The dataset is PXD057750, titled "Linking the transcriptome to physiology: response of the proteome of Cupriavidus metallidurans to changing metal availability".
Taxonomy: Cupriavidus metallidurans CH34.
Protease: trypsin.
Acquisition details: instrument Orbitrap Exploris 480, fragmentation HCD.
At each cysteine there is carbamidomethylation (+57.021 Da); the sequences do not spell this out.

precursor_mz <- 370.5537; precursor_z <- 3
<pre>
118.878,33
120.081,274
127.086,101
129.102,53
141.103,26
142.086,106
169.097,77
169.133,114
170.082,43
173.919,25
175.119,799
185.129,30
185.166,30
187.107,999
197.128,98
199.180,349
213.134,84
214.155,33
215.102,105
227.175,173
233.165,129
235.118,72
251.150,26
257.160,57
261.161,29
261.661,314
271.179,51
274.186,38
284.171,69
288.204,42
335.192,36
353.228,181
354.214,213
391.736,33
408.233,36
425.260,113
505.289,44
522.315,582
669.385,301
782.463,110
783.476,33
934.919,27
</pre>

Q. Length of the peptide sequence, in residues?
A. Length: 9 residues.

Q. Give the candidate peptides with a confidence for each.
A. DVILFPHLR
ID confidence: 99%

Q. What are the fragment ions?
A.
175.119  y(1)+ +R
288.204  y(2)+ +L
425.260  y(3)+ +H
213.134  y(3)++
522.315  y(4)+ +P
261.661  y(4)++
669.385  y(5)+ +F
335.192  y(5)++
782.463  y(6)+ +L
391.736  y(6)++
215.102  b(2)+ +DV
271.179  y(2)-NH3+
408.233  y(3)-NH3+
505.289  y(4)-NH3+
187.107  a(2)+
199.180  internal IL-CO
227.175  internal IL
233.165  internal LF-CO
235.118  internal PH
251.150  internal HL
261.161  internal LF
120.081  Imm-F